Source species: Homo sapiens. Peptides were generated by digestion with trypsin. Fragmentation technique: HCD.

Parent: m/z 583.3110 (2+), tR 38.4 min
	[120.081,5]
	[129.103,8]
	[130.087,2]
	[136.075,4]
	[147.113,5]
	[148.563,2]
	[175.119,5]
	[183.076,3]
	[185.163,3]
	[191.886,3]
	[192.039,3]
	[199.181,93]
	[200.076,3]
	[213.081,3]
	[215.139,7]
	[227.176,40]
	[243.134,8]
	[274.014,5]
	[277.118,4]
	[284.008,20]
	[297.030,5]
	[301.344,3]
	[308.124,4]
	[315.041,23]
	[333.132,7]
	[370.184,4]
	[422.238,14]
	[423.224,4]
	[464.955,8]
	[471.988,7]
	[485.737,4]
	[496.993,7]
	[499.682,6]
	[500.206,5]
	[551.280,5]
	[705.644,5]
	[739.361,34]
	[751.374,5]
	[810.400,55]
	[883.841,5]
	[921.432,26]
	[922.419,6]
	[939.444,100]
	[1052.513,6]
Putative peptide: LLEASTQ(+0.98)FQK
Est. probability: 0.75
Could also be: LLEASTQFQ(+0.98)K (0.25)
The site of the modification is ambiguous.
From protein: Solute carrier family 12 member 2 (SLC12A2, P55011) | Location: 1008-1017 | Protein's organism: Homo sapiens | Measured neutral mass: 1164.607 Da
Fragment assignments (top candidate): 147.113 = y1, 422.238 = y3, 551.280 = y4, 739.361 = y6, 370.184 = y6^2+, 810.400 = y7, 939.444 = y8, 1052.513 = y9, 227.176 = b2, 129.103 = y1-H2O, 130.087 = y1-NH3, 921.432 = y8-H2O, 922.419 = y8-NH3, 199.181 = a2, 215.139 = int(LE-CO), 243.134 = int(LE), 277.118 = int(Q(+0.98)F), 120.081 = imm. F